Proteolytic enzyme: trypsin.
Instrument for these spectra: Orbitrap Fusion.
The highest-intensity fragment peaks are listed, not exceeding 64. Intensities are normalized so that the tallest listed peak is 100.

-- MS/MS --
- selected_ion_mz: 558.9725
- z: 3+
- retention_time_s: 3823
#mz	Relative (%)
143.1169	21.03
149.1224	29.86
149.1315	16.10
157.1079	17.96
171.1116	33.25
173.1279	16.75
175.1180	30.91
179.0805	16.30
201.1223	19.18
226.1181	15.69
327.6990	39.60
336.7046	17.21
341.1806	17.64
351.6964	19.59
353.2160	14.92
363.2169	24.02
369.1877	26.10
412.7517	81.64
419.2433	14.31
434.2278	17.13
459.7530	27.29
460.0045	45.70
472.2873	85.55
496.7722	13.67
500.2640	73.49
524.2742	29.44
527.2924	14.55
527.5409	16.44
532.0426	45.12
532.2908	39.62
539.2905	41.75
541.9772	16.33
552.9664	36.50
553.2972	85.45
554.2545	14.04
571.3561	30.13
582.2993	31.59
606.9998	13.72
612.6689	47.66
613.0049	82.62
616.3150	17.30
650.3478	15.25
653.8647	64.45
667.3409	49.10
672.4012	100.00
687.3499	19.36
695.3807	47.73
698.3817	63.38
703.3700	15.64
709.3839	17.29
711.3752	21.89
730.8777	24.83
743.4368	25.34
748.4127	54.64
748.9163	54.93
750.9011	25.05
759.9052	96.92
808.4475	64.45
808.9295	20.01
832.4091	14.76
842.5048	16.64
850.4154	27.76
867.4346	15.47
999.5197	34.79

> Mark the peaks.
| m/z | ion |
|---|---|
| 175.1180 | y1 +R |
| 532.2908 | y4 +SNR |
| 867.4346 | y7 +YAT |
| 434.2278 | y7++ |
| 653.8647 | y11++ |
| 711.3752 | y12++ +D |
| 759.9052 | y13++ +P |
| 369.1877 | b3 +RPD |
| 582.2993 | b5 +NV |
| 695.3807 | b6 +L |
| 750.9011 | b13++ |
| 157.1079 | y1-H2O |
| 616.3150 | y5-NH3 |
| 687.3499 | y6-NH3 |
| 850.4154 | y7-NH3 |
| 552.9664 | p-H2O+++ |
| 553.2972 | p-NH3+++ |

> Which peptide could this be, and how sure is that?
1) RPDNVLIYATSNRR [near certain, 99%]

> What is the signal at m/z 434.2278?
The signal at m/z 434.2278 is annotated y7++: the last 7 residues (YATSNRR), charge 2+.

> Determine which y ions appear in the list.
y1, y4, y7, y11, y12 and y13.